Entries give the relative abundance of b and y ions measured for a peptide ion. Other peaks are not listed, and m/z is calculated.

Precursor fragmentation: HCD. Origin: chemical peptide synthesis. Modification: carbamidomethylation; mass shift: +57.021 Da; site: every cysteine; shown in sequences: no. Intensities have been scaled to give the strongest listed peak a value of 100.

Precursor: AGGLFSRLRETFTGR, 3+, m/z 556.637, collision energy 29
129.066	64	b(2)
175.119	80	y(1)
186.087	72	b(3)
232.140	8	y(2)
299.171	44	b(4)
333.188	20	y(3)
433.728	16	y(7)(2+)
446.240	12	b(5)
479.783	100	b(9)(2+)
490.270	52	y(8)(2+)
544.304	80	b(10)(2+)
568.320	8	y(9)(2+)
581.304	76	y(5)
594.828	28	b(11)(2+)
611.836	20	y(10)(2+)
668.362	32	b(12)(2+)
685.370	32	y(11)(2+)
689.373	12	b(7)
710.347	44	y(6)
718.886	28	b(13)(2+)
747.397	96	b(14)(2+)
770.423	12	y(13)(2+)
798.934	24	y(14)(2+)

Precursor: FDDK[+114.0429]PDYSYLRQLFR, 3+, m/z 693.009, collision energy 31
175.119	2	y(1)
263.103	4	b(2)
378.130	2	b(3)
541.809	2	y(8)(2+)
620.267	6	b(4)
623.341	16	y(9)(2+)
680.854	4	y(10)(2+)
729.380	100	y(11)(2+)
850.449	10	y(12)(2+)
907.963	14	y(13)(2+)
965.476	10	y(14)(2+)

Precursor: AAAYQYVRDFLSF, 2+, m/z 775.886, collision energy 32
143.081	61	b(2)
166.086	63	y(1)
214.119	78	b(3)
253.118	100	y(2)
366.202	4	y(3)
377.182	17	b(4)
462.240	2	b(8)(2+)
505.241	10	b(5)
519.754	18	b(9)(2+)
593.288	2	b(10)(2+)
668.304	7	b(6)
693.346	2	b(12)(2+)
767.372	8	b(7)
784.399	33	y(6)
883.467	38	y(7)
923.473	11	b(8)
1038.500	43	b(9)
1046.531	87	y(8)
1174.589	60	y(9)
1185.569	50	b(10)
1298.653	49	b(11)
1337.652	22	y(10)
1385.685	5	b(12)
1408.690	12	y(11)

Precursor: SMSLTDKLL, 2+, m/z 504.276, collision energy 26
132.102	26	y(1)
219.080	38	b(2)
245.186	5	y(2)
306.112	16	b(3)
373.281	6	y(3)
382.186	2	b(7)(2+)
395.239	2	y(7)(2+)
419.196	2	b(4)
438.728	2	b(8)(2+)
460.760	4	y(8)(2+)
488.308	9	y(4)
520.244	2	b(5)
589.356	35	y(5)
635.271	3	b(6)
702.440	14	y(6)
763.365	6	b(7)
789.472	100	y(7)
876.450	25	b(8)

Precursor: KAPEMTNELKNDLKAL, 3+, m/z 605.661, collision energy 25
132.102	5	y(1)
200.139	21	b(2)
203.139	18	y(2)
331.234	7	y(3)
401.245	4	y(7)(2+)
426.235	2	b(4)
444.318	12	y(4)
451.208	3	b(8)(2+)
457.787	8	y(8)(2+)
557.275	2	b(5)
559.345	2	y(5)
629.854	1	y(11)(2+)
658.323	2	b(6)
673.388	8	y(6)
686.332	22	b(12)(2+)
695.374	5	y(12)(2+)
742.874	35	b(13)(2+)
759.895	3	y(13)(2+)
772.366	3	b(7)
801.483	6	y(7)
806.922	24	b(14)(2+)
808.422	100	y(14)(2+)
842.440	3	b(15)(2+)
843.940	30	y(15)(2+)
901.408	8	b(8)
914.567	2	y(8)
1014.492	5	b(9)

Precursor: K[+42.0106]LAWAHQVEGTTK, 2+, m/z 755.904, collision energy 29
147.113	25	y(1)
248.160	13	y(2)
284.197	72	b(2)
349.208	6	y(3)
355.234	100	b(3)
406.230	31	y(4)
535.272	9	y(5)
578.791	10	y(10)(2+)
612.350	21	b(5)
614.309	56	y(11)(2+)
634.341	8	y(6)
670.852	10	y(12)(2+)
762.399	22	y(7)
877.468	9	b(7)
899.458	56	y(8)
970.495	70	y(9)
976.536	12	b(8)
1105.579	8	b(9)
1156.575	56	y(10)
1227.612	64	y(11)

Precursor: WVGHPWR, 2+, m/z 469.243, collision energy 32
175.119	19	y(1)
286.155	5	b(2)
298.159	10	y(4)(2+)
326.669	10	y(5)(2+)
343.176	2	b(3)
361.198	4	y(2)
376.204	10	y(6)(2+)
458.251	76	y(3)
480.235	2	b(4)
577.288	2	b(5)
595.310	10	y(4)
652.331	100	y(5)
751.400	26	y(6)

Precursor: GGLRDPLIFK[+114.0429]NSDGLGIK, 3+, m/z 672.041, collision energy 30
147.113	17	y(1)
228.134	3	b(3)
260.197	7	y(2)
317.218	13	y(3)
355.203	5	b(7)(2+)
384.235	5	b(4)
411.745	4	b(8)(2+)
487.324	17	y(5)
499.262	29	b(5)
523.285	29	y(9)(2+)
596.820	46	y(10)(2+)
602.351	10	y(6)
606.348	9	b(10)(2+)
653.362	23	y(11)(2+)
663.370	4	b(11)(2+)
689.383	36	y(7)
709.399	91	b(7)
758.430	13	y(13)(2+)
764.399	5	b(13)(2+)
803.426	87	y(8)
822.483	100	b(8)
877.963	5	b(16)(2+)
969.552	44	b(9)
1045.564	31	y(9)
1192.632	35	y(10)
1305.716	7	y(11)

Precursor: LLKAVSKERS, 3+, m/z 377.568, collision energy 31
106.050	1	y(1)
227.175	7	b(2)
260.148	4	y(4)(2+)
262.151	6	y(2)
303.664	9	y(5)(2+)
353.198	5	y(6)(2+)
388.717	23	y(7)(2+)
391.194	22	y(3)
426.307	4	b(4)
452.764	100	y(8)(2+)
509.306	64	y(9)(2+)
519.289	16	y(4)
525.376	2	b(5)
606.321	52	y(5)
705.389	37	y(6)
776.426	76	y(7)
904.521	2	y(8)

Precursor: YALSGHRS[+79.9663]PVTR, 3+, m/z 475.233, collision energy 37
175.119	96	y(1)
235.108	71	b(2)
276.167	28	y(2)
375.235	6	y(3)
472.288	100	y(4)
495.237	10	y(8)(2+)
538.753	33	y(9)(2+)
595.296	17	y(10)(2+)
630.814	13	y(11)(2+)

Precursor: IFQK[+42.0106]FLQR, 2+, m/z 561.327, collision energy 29
175.119	14	y(1)
261.160	23	b(2)
303.178	19	y(2)
367.221	1	y(5)(2+)
389.218	9	b(3)
416.262	17	y(3)
431.251	22	y(6)(2+)
504.785	35	y(7)(2+)
559.324	7	b(4)
563.330	44	y(4)
706.392	5	b(5)
733.436	66	y(5)
861.494	100	y(6)
1008.562	25	y(7)